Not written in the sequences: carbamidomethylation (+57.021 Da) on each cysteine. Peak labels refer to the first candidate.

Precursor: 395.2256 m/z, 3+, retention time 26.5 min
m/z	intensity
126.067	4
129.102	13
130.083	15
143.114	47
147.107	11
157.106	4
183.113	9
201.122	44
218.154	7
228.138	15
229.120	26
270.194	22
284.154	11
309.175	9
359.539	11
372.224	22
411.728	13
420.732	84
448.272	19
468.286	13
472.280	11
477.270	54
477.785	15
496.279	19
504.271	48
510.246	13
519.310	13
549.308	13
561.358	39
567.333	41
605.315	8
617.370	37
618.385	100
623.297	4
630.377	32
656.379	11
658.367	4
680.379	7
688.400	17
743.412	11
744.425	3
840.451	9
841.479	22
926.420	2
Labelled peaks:
y(4): 504.271
y(5)²⁺ +I: 309.175
y(6) +A: 688.400
b(2) +RL: 270.194
b(4) +PE: 496.279
b(5) +A: 567.333
y(1)-H2O: 129.102
b(5)-H2O: 549.308
Interpretation: RLPEAIEEVK
Posterior probability: 0.90
Modified residues: none | Chemical formula: C52H90N14O17 | Theoretical neutral mass: 1182.6608 Da | Bond coverage: 4 of 9 | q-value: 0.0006 | Neutral mass: 1182.655 Da

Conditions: The peptides result from digestion with trypsin.